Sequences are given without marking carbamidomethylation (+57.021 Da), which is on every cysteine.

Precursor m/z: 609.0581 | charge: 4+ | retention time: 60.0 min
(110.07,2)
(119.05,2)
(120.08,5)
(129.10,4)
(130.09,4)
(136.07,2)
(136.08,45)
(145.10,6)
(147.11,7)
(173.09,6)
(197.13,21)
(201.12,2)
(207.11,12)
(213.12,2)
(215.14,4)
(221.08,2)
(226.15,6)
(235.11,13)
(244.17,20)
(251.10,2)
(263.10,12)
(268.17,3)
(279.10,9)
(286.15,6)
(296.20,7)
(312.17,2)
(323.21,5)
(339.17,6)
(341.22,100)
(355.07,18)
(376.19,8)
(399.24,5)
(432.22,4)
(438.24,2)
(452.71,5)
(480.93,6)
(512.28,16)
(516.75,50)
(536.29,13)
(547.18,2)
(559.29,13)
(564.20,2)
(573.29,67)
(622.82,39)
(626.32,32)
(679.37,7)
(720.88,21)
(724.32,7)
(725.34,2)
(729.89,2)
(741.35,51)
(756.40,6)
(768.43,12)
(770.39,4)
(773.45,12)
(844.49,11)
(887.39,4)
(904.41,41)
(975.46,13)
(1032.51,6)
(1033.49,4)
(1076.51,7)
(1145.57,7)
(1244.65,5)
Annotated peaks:
- y1, 147.11
- y2, 244.17
- y3, 341.22
- y5, 512.28
- y6, 626.32
- y7, 741.35
- y8, 904.41
- y8(2+), 452.71
- y9, 975.46
- y10, 1076.51
- b2, 286.15
- b3, 399.24
- b4, 536.29
- b5(2+), 312.17
- b6, 770.39
- b8(2+), 516.75
- b9, 1145.57
- b9(2+), 573.29
- b10, 1244.65
- b10(2+), 622.82
- b11(2+), 679.37
- b12(2+), 729.89
- y1-H2O, 129.10
- y1-NH3, 130.09
- y2-H2O, 226.15
- y3-H2O, 323.21
- y4-NH3, 438.24
- y7-NH3, 724.32
- y8-NH3, 887.39
- b12-H2O(2+), 720.88
- b13-H2O(2+), 756.40
- TA-CO internal, 145.10
- TA internal, 173.09
- LT-H2O internal, 197.13
- SF-CO internal, 207.11
- LT internal, 215.14
- SF internal, 235.11
- YD-CO internal, 251.10
- FD internal, 263.10
- YD internal, 279.10
- FDL internal, 376.19
- imm H, 110.07
- imm F, 120.08
- imm Y, 136.08
Peptide candidates:
  REIHSFFDLVLTAYDNGNPPK (prob. 99%)
Mods: none
Chemical formula: C111H165N29O33
Monoisotopic mass: 2432.2125 Da
Protein: Protocadherin-12 (PCDH12, Q9NPG4)
Organism: Homo sapiens
Neutral mass: 2432.203 Da
Residues the ladder does not order: R1-E2, F7-D8, G17-N18

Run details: The sample analysed here came from Homo sapiens. MS/MS fragmentation: HCD.